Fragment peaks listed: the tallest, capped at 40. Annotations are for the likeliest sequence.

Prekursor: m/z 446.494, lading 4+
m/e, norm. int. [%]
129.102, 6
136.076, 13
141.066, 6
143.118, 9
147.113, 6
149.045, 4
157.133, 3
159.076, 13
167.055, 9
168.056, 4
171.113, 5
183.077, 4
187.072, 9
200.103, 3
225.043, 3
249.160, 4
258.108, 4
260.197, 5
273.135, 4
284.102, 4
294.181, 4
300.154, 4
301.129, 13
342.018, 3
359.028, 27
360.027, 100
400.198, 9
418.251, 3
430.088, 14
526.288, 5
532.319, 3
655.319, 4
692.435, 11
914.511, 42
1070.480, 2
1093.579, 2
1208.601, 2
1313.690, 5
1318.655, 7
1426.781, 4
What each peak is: y1-H2O (129.102) | imm(Y) (136.076) | a2 (143.118) | y1 (147.113) | b2 (171.113) | int. ADA (258.108) | y2 (260.197) | int. DAL (300.154) | int. VYH (400.198) | y9²⁺ (526.288) | int. PAVSHY (655.319) | y8 (914.511) | y11 (1313.690) | y12 (1426.781)
Putative peptide: VADALVYHPAVSHYLK
ID confidence: probable, 90%
Next best: -
Formula: C84H127N21O22
Calculated mass: 1781.9465 Da
Share of listed intensity explained: 32%
Cleavages seen: 7 of 15
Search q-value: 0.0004
From protein: Uncharacterized protein (SMACR_03438, A0A8S8ZQ99)
Taxon: Sordaria macrospora

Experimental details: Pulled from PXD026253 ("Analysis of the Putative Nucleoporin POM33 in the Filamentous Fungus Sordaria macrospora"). Sample origin: Sordaria macrospora. Conditions of this sample: material: mycelium; medium: biomalt maize medium (BMM), liquid; time: 3 days growth; extract: anti-TagRFP-T pulldown, in-gel tryptic digest. For digestion, trypsin was used. The spectra were recorded on Q Exactive HF. Fragments with a clear isotope pattern were recalculated as singly charged ions.